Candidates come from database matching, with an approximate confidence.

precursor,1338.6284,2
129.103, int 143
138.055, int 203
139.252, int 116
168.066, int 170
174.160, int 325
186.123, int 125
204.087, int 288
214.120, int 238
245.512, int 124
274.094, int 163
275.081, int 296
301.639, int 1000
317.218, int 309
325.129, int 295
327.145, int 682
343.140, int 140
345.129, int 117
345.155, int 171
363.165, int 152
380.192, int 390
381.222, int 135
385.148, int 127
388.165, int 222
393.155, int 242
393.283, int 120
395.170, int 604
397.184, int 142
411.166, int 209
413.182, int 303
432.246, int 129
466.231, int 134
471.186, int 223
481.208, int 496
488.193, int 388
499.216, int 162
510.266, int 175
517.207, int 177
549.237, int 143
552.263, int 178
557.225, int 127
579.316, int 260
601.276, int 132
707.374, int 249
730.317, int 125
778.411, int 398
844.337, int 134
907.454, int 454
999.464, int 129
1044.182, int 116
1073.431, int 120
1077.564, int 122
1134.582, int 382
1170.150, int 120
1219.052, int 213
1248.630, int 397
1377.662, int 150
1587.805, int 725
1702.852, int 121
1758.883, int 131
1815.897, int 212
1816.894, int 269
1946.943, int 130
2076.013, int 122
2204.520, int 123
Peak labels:
317.218,y3 +GLK
432.246,y4 +D
579.316,y5 +F
707.374,y7 +GA
778.411,y8 +A
907.454,y9 +E
1077.564,y11 +GI
1134.582,y12 +G
1248.630,y13 +N
1377.662,y14 +E
1587.805,y16 +PL
1758.883,y18 +GN
1815.897,y19 +G
1946.943,y20 +M
214.120,b2 +NV
488.193,b4 +NC[Carbamidomethyl]
601.276,b5 +I
730.317,b6 +E
129.103,y1-H2O
844.337,b7-NH3
186.123,a2
388.165,internal-NC[Carbamidomethyl]I
517.207,internal-NC[Carbamidomethyl]IE
1816.894,y19 isotope
Rank 1: NVNC[Carbamidomethyl]IEMGGNPLENGGIEAGAFDGLK
Confidence: 99%
Mods: carbamidomethylation on C4 | Theoretical neutral mass: 2675.2320 Da | Precursor mass error: +3.8 ppm | Share of listed intensity explained: 39% | Bond coverage: 17 of 25 | Neutral mass: 2675.242 Da | Residues whose order the peaks leave open: N1-V2, N3-C4, G9-N10, P11-L12, G16-I17, G20-A21, G24-K26

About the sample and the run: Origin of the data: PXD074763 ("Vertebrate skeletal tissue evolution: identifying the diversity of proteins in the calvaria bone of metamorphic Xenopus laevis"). The sample derives from Xenopus laevis. Sample conditions: material: calvaria bone (frontoparietal); time: stage NF60 (metamorphic tadpole). The protein sample was treated with trypsin for digestion. Peptides were fragmented with HCD and the spectra were recorded on Q Exactive HF-X.